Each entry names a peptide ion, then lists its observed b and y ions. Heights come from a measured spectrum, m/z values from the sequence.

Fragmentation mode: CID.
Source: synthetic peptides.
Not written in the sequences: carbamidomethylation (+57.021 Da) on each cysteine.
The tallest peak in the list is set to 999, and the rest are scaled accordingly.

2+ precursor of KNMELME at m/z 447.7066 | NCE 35
mz[148.060] = 316 "y1", mz[243.145] = 8 "b2", mz[252.118] = 2 "b4^2", mz[279.101] = 249 "y2", mz[374.180] = 116 "b6^2", mz[374.186] = 116 "b3",
mz[392.185] = 75 "y3", mz[503.228] = 77 "b4", mz[521.228] = 52 "y4", mz[616.312] = 392 "b5", mz[652.268] = 22 "y5", mz[747.353] = 999 "b6",
mz[766.311] = 6 "y6"

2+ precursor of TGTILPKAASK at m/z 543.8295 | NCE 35
mz[159.076] = 9 "b2", mz[234.145] = 34 "y2", mz[260.124] = 89 "b3", mz[301.187] = 20 "y6^2", mz[305.182] = 17 "y3", mz[356.224] = 28 "b7^2",
mz[357.729] = 49 "y7^2", mz[373.208] = 84 "b4", mz[376.219] = 32 "y4", mz[391.742] = 5 "b8^2", mz[414.271] = 121 "y8^2", mz[427.261] = 11 "b9^2",
mz[464.795] = 296 "y9^2", mz[470.777] = 6 "b10^2", mz[486.292] = 384 "b5", mz[493.306] = 105 "y10^2", mz[504.314] = 44 "y5", mz[583.345] = 105 "b6",
mz[601.367] = 999 "y6", mz[711.440] = 2 "b7", mz[714.451] = 539 "y7", mz[782.477] = 35 "b8", mz[827.535] = 172 "y8", mz[853.514] = 55 "b9",
mz[928.583] = 29 "y9", mz[940.546] = 64 "b10", mz[985.604] = 5 "y10"

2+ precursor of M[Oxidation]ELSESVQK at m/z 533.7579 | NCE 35
mz[147.113] = 1 "y1", mz[231.140] = 12 "y4^2", mz[275.171] = 64 "y2", mz[277.085] = 345 "b2", mz[339.177] = 3 "y6^2", mz[374.240] = 44 "y3",
mz[390.169] = 506 "b3", mz[395.719] = 16 "y7^2", mz[460.240] = 13 "y8^2", mz[461.272] = 251 "y4", mz[477.201] = 149 "b4", mz[590.314] = 210 "y5",
mz[606.244] = 47 "b5", mz[677.346] = 999 "y6", mz[693.276] = 19 "b6", mz[790.430] = 778 "y7", mz[792.344] = 50 "b7", mz[919.473] = 64 "y8",
mz[920.403] = 79 "b8"

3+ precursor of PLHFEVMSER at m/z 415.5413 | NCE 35
mz[175.119] = 47 "y1", mz[196.100] = 24 "y3^2", mz[211.144] = 18 "b2", mz[248.139] = 36 "b4^2", mz[261.621] = 205 "y4^2", mz[304.162] = 64 "y2",
mz[311.155] = 130 "y5^2", mz[312.661] = 879 "b5^2", mz[348.203] = 561 "b3", mz[362.195] = 614 "b6^2", mz[375.676] = 39 "y6^2", mz[391.194] = 999 "y3",
mz[427.715] = 68 "b7^2", mz[449.210] = 78 "y7^2", mz[471.231] = 15 "b8^2", mz[495.271] = 87 "b4", mz[517.740] = 64 "y8^2", mz[522.234] = 926 "y4",
mz[535.752] = 12 "b9^2", mz[574.282] = 84 "y9^2", mz[621.302] = 443 "y5", mz[624.314] = 401 "b5", mz[723.382] = 386 "b6", mz[750.345] = 43 "y6",
mz[854.423] = 24 "b7", mz[897.413] = 8 "y7", mz[941.455] = 1 "b8"

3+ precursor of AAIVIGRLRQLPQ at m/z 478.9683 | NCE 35
mz[143.081] = 18 "b2", mz[147.076] = 13 "y1", mz[244.129] = 198 "y2", mz[256.166] = 97 "b3", mz[341.224] = 6 "b7^2", mz[355.234] = 89 "b4",
mz[357.213] = 7 "y3", mz[377.732] = 1 "y6^2", mz[397.766] = 40 "b8^2", mz[455.783] = 24 "y7^2", mz[468.318] = 60 "b5", mz[484.293] = 14 "y8^2",
mz[485.272] = 5 "y4", mz[525.340] = 10 "b6", mz[539.846] = 27 "b10^2", mz[540.835] = 591 "y9^2", mz[590.370] = 582 "y10^2", mz[596.388] = 587 "b11^2",
mz[641.373] = 2 "y5", mz[644.914] = 57 "b12^2", mz[646.912] = 999 "y11^2", mz[681.441] = 1 "b7", mz[682.430] = 60 "y12^2", mz[754.457] = 6 "y6"